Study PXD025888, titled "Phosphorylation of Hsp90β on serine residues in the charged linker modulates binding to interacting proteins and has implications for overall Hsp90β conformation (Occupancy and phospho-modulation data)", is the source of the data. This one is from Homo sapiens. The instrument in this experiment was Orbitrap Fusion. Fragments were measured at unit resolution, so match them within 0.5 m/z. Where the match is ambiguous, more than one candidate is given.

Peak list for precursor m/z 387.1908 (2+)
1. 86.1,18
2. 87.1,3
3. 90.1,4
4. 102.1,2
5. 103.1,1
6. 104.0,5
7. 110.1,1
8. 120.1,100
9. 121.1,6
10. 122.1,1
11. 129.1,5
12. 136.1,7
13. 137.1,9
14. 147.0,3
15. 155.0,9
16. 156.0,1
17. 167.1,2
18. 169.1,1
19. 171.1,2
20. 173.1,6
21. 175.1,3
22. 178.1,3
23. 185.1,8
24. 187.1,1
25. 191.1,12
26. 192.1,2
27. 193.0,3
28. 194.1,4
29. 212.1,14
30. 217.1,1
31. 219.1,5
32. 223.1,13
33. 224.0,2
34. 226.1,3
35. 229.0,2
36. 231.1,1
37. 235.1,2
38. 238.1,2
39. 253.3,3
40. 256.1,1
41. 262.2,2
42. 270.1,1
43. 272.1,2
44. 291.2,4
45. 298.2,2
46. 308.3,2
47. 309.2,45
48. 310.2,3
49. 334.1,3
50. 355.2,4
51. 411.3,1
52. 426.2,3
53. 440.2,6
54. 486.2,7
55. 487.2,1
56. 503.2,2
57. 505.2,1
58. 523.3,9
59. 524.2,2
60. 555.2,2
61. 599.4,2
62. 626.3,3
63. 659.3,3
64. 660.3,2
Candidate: FADMPGK(+8.01)
Certainty: 99%
Mods: a heavy SILAC label on K7
Backbone bonds with an ion: 6 of 6
Protein: WW domain-binding protein 11 (WBP11, Q9Y2W2)
Residues: 310-316
Observed mass: 772.367 Da
Annotated peaks:
* 155.0 = y(1)
* 212.1 = y(2)
* 309.2 = y(3)
* 440.2 = y(4)
* 555.2 = y(5)
* 626.3 = y(6)
* 219.1 = b(2)
* 334.1 = b(3)
* 137.1 = y(1)-H2O
* 291.2 = y(3)-H2O
* 191.1 = a(2)
* 104.0 = immonium M